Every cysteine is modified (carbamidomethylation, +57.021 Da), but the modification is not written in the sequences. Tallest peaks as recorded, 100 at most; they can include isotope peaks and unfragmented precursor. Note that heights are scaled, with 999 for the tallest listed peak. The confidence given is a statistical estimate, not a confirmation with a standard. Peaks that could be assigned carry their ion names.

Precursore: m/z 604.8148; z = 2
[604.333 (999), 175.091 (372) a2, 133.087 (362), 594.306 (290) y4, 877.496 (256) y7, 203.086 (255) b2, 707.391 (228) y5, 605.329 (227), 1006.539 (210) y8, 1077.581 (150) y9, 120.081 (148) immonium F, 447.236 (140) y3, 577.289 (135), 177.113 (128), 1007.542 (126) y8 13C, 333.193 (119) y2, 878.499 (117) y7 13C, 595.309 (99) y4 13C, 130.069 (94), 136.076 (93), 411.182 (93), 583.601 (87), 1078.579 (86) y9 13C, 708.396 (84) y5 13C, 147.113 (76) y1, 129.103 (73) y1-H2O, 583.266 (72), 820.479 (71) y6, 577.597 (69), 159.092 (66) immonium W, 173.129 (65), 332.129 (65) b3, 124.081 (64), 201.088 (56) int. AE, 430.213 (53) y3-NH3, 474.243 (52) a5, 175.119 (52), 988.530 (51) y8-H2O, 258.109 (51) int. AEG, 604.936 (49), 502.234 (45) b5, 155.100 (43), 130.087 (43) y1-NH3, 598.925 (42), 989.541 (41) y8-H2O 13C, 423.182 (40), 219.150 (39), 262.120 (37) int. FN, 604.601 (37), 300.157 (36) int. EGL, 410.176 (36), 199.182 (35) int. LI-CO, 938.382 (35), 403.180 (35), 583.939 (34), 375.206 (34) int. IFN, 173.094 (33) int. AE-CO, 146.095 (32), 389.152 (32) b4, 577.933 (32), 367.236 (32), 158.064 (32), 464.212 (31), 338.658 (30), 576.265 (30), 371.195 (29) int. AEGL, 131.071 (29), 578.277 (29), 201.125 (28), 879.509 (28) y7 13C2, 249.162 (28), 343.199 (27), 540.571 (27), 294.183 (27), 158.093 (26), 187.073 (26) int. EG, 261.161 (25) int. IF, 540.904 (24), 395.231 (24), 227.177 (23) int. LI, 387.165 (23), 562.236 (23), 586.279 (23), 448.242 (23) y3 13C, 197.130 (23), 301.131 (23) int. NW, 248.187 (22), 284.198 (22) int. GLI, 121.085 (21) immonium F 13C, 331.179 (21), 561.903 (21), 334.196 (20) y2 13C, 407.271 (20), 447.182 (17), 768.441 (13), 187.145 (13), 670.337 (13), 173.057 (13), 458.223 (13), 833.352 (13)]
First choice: MAEGLIFNWK (0.99)
Modified residues: none; Chemical formula: C57H85N13O14S; Mass error: +7.5 ppm; Organism: Homo sapiens; Observed mass: 1207.615 Da; Order not shown by the fragments: none

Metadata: The specimen is from Homo sapiens. Fragmentation | HCD.